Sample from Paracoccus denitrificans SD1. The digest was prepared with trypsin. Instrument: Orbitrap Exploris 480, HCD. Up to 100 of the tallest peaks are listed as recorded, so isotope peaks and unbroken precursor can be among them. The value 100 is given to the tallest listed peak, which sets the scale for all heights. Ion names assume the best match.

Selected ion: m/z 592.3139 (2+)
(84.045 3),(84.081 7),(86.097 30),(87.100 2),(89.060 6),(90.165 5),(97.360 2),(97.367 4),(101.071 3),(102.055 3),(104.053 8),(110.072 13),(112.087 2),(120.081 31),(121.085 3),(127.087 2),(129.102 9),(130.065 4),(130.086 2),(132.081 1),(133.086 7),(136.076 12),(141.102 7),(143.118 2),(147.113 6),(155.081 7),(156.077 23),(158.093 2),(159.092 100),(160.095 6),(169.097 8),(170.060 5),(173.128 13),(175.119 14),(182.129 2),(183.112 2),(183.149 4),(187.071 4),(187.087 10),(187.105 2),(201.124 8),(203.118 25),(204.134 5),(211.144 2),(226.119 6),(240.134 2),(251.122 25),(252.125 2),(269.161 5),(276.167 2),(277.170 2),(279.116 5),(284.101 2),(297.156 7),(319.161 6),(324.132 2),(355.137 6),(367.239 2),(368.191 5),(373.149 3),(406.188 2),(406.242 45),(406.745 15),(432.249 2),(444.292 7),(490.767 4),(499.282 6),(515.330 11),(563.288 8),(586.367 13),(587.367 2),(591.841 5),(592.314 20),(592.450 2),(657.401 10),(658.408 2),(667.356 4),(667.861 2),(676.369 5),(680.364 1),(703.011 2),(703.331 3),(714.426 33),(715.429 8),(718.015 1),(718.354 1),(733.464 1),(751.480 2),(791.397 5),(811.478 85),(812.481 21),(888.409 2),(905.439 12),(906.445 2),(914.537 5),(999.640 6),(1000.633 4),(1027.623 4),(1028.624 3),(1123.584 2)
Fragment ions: 175.119 is y1 +R, 444.292 is y4 +GVL, 515.330 is y5 +A, 586.367 is y6 +A, 657.401 is y7 +A, 714.426 is y8 +G, 811.478 is y9 +P, 406.242 is y9²⁺, 499.282 is y10²⁺ +W, 187.071 is b2 +AD, 373.149 is b3 +W, 158.093 is y1-NH3, 490.767 is y10-NH3²⁺, 355.137 is b3-H2O, 592.314 is precursor²⁺, 127.087 is int PG-CO, 155.081 is int PG, 226.119 is int PGA, 297.156 is int PGAA, 368.191 is int PGAAA, 86.097 is L/I immonium, 112.087 is R-NH3 immonium, 159.092 is W immonium, 87.100 is L/I immonium 13C, 160.095 is W immonium 13C, 406.745 is y9²⁺ 13C, 587.367 is y6 13C, 658.408 is y7 13C, 715.429 is y8 13C, 812.481 is y9 13C
ID: ADWPGAAAGVLR (0.99)
Modified residues: none; Calculated mass: 1182.6146 Da; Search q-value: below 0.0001; Species: Paracoccus denitrificans; Precursor neutral mass: 1182.613 Da; Order taken from the database: A1-D2, G9-L11